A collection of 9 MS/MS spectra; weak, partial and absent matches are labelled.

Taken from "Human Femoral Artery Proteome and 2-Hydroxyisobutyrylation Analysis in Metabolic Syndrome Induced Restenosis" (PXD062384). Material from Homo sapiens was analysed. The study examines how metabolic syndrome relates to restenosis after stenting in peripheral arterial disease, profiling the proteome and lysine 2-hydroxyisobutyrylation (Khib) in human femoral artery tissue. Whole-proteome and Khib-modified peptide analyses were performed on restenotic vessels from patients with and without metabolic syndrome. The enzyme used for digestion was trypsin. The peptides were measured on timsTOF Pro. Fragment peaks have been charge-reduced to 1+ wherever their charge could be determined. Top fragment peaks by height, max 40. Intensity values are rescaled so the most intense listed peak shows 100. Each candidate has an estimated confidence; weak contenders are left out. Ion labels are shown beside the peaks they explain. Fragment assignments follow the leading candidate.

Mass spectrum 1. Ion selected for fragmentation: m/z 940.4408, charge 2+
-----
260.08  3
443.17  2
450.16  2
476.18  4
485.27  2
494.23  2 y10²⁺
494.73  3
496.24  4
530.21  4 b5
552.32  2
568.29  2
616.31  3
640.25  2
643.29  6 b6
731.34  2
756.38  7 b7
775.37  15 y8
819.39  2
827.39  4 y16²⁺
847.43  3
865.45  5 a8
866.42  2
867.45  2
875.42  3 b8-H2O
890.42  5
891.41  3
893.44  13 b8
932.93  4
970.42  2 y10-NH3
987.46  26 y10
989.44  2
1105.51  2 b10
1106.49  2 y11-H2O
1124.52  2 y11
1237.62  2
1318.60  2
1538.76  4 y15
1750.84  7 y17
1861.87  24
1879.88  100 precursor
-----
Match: EPN(deam)STILHPN(deam)GGTEQGAR
Probability correct: 90%

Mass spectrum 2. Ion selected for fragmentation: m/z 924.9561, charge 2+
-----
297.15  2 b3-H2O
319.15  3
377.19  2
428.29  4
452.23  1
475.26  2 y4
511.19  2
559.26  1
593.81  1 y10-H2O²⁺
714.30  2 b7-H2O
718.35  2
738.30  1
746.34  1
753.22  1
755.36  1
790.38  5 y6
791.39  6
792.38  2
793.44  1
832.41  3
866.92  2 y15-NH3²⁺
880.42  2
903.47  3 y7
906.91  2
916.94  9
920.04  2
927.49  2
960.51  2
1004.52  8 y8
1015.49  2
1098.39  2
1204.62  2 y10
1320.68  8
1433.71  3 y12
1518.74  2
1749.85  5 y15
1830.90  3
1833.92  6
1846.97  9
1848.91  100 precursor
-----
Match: VSQTDNSITLEWRN(deam)GK
Probability correct: 55%
Other possibilities: another sequence or form (confidence 45%)

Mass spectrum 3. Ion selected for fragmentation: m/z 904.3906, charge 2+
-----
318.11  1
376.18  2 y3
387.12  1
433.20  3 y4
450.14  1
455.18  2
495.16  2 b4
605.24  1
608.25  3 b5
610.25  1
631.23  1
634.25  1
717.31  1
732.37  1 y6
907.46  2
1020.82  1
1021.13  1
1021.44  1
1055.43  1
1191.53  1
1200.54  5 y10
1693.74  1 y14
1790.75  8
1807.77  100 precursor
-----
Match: NYC(cam)GLPGEYWLGNDK plus a sodium ion in place of a proton (+21.982 Da), site not determined
Probability correct: 40%
Other possibilities: another sequence or form (confidence 60%)

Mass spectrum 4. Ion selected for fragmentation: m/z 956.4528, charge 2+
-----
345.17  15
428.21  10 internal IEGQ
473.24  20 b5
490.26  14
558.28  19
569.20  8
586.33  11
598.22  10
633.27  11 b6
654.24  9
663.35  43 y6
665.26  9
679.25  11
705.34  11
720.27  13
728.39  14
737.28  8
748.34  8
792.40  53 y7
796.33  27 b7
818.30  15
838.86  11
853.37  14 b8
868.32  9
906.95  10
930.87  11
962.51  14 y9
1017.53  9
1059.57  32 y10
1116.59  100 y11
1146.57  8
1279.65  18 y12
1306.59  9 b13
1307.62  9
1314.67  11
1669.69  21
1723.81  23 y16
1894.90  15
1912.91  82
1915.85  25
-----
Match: TSGVQC(cam)YGPGIEGQGVFR
Probability correct: 99%

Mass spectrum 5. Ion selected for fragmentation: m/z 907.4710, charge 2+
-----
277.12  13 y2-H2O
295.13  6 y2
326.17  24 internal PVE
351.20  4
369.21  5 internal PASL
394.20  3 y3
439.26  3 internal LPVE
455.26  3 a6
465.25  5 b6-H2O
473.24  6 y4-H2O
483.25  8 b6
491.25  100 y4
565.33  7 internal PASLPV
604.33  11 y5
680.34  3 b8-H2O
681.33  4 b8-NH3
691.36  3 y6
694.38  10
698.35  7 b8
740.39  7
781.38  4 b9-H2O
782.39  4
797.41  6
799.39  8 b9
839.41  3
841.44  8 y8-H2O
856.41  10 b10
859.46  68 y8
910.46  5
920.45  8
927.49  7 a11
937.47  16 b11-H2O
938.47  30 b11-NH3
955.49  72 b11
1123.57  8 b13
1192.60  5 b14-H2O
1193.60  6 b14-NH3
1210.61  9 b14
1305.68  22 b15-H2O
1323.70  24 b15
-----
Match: ASGPGLNTTGVPASLPVEF
Probability correct: 99%

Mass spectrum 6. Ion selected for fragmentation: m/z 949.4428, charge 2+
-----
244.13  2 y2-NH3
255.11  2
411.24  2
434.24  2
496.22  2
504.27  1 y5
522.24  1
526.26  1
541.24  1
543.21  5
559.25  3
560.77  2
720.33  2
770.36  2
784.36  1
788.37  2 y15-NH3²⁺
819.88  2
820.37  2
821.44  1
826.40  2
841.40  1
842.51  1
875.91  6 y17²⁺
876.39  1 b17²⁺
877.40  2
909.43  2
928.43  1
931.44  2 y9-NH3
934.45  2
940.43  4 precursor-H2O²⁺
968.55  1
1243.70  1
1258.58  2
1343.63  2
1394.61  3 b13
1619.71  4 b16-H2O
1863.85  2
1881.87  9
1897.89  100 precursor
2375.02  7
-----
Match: FTGSQPFGQGVEHATANK with a sodium ion in place of a proton (+21.982 Da) (unlocalised)
Probability correct: 40%
Other possibilities: another sequence or form (confidence 60%)

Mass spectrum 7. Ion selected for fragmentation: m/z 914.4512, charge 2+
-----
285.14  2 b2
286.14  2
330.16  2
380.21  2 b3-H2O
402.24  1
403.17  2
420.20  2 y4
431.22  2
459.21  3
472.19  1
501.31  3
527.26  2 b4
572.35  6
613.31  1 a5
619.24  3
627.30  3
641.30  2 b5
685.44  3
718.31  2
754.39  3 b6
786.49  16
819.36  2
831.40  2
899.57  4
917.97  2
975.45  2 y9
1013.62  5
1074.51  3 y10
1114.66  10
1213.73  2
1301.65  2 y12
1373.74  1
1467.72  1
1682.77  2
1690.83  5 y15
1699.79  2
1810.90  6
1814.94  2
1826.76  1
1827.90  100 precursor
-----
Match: HFLENLVTAFDVGSEK with a sodium ion in place of a proton (+21.982 Da); the site is not settled
Probability correct: 40%
Other possibilities: another sequence or form (confidence 60%)

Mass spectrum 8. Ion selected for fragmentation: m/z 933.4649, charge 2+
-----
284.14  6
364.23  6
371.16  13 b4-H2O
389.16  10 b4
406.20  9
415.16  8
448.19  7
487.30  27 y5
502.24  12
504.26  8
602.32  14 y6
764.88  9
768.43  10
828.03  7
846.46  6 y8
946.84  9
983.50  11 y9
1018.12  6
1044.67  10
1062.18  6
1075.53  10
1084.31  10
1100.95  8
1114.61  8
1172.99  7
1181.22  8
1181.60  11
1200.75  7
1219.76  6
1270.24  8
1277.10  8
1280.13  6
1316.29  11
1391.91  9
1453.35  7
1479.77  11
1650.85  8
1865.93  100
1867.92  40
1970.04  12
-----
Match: DTTALSFFHMLN(deam)GAALR
Probability correct: 90%

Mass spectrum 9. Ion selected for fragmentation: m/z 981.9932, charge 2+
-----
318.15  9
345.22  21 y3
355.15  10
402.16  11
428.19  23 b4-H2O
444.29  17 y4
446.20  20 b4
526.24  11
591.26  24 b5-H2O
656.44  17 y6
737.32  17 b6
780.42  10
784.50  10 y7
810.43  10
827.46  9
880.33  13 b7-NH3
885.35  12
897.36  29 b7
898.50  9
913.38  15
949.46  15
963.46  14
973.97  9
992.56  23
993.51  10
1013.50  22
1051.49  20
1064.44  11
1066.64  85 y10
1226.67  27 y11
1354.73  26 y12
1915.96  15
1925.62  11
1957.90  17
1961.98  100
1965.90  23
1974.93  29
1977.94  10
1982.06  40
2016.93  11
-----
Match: (+26)-QGFSYQC(cam)PQGQVIVAVR
Probability correct: 90%